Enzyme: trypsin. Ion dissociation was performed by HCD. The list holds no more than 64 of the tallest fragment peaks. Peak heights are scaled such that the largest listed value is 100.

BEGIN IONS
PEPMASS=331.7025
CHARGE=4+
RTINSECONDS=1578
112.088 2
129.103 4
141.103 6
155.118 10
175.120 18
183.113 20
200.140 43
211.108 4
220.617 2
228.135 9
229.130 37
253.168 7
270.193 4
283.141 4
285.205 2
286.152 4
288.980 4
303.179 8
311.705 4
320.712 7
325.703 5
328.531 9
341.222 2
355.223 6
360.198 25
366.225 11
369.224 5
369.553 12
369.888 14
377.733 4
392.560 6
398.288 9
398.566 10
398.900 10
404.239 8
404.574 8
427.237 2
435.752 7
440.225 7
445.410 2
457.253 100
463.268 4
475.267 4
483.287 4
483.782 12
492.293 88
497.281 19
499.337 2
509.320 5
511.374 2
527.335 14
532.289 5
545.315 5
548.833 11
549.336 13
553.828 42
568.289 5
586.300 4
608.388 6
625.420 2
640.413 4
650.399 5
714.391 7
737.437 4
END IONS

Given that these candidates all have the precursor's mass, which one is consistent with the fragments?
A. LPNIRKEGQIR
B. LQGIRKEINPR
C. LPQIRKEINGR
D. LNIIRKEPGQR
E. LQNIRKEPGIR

D fits best.

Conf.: very high, 99%
Fragment annotation: R-NH3 immonium (112.088) | y1+ (175.120) | a2+ (200.140) | b2-NH3+ (211.108) | y4-NH3++ (220.617) | b2+ (228.135) | y4++ (229.130) | int. IR (270.193) | int. PGQ (283.141) | int. RK (285.205) | y2-NH3+ (286.152) | y2+ (303.179) | y8+++ (328.531) | b3+ (341.222) | y3+ (360.198) | y9+++ (366.225) | int. IRK (398.288) | y10+++ (404.239) | y10+++ M+1 (404.574) | y7-NH3++ (427.237) | y7++ (435.752) | y4-NH3+ (440.225) | y4+ (457.253) | y8-H2O++ (483.287) | y8-NH3++ (483.782) | y8++ (492.293) | int. IIRK (511.374) | int. IRKE (527.335) | y9++ (548.833) | y9++ M+1 (549.336) | y5-H2O+ (568.289) | y5+ (586.300) | y6+ (714.391)